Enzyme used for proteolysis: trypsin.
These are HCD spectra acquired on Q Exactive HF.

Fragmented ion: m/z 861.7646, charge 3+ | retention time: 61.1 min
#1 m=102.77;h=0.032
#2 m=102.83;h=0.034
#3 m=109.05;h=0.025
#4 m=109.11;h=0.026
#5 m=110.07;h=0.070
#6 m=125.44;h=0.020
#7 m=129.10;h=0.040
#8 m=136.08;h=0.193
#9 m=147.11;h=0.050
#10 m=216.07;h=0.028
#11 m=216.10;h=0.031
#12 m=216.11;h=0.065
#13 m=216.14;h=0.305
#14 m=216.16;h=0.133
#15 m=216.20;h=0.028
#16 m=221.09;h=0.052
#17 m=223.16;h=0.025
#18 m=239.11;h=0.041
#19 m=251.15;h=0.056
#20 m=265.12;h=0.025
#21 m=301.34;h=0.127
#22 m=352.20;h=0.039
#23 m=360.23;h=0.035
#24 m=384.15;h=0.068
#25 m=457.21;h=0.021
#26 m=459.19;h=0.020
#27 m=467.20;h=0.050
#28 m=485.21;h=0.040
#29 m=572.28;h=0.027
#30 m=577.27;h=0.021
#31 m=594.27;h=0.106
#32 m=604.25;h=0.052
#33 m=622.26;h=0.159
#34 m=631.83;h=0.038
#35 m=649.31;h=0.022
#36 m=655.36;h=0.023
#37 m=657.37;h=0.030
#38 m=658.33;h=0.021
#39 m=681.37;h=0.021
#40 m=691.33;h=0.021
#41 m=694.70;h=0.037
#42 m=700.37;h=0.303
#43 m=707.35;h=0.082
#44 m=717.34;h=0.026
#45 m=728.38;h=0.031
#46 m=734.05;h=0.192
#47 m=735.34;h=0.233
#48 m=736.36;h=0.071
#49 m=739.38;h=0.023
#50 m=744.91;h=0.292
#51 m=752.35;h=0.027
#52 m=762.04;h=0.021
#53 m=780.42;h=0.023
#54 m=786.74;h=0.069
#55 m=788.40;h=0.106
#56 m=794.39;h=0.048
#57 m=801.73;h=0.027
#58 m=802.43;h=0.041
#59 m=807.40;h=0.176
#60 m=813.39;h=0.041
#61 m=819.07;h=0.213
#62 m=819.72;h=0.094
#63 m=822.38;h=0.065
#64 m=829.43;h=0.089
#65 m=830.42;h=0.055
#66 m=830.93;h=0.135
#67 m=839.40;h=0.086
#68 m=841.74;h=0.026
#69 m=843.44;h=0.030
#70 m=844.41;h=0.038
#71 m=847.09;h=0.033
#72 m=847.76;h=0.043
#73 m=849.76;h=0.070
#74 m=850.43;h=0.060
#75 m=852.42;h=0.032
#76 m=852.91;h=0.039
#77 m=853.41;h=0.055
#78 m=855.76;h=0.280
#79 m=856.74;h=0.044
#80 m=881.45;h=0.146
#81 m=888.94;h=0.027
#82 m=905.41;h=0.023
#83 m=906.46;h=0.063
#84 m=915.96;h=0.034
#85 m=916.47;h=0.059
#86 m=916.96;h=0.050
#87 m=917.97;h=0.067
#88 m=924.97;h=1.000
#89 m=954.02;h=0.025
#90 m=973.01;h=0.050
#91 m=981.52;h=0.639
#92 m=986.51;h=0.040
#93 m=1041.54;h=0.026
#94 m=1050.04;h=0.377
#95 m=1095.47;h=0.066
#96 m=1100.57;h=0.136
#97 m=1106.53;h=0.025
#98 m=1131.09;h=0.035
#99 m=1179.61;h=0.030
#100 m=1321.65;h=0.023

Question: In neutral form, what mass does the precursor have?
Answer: That works out to 2582.272 Da: (m/z − 1.00728) × 3.

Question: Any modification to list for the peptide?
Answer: The answer is no.

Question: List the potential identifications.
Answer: {"YGYTHLSTGDLLRAEVSSGSERGK": "very strong"}

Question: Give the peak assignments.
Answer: imm(H) (110.07) | y(1)-H2O (129.10) | imm(Y) (136.08) | y(1) (147.11) | b(2) (221.09) | internal HL-CO (223.16) | internal TH (239.11) | internal HL (251.15) | internal YT (265.12) | internal THL (352.20) | y(3) (360.23) | b(3) (384.15) | a(4) (457.21) | b(4)-H2O (467.20) | b(4) (485.21) | a(5) (594.27) | b(5)-H2O (604.25) | b(5) (622.26) | y(12)++ (631.83) | a(6) (707.35) | b(6)-H2O (717.34) | y(21)+++ (734.05) | b(6) (735.34) | b(13)++ (739.38) | y(14)++ (744.91) | y(22)+++ (788.40) | y(15)++ (802.43) | y(8) (807.40) | b(7) (822.38) | b(15)-H2O++ (830.42) | y(16)++ (830.93) | b(15)++ (839.40) | prec-H2O+++ (855.76) | y(17)++ (881.45) | b(16)++ (888.94) | b(8)-H2O (905.41) | y(9) (906.46) | y(18)-H2O++ (915.96) | y(18)-NH3++ (916.47) | y(18)++ (924.97) | y(19)-NH3++ (973.01) | y(19)++ (981.52) | y(20)-NH3++ (1041.54) | y(20)++ (1050.04) | b(10) (1095.47) | y(21)++ (1100.57) | y(11) (1106.53) | b(12) (1321.65)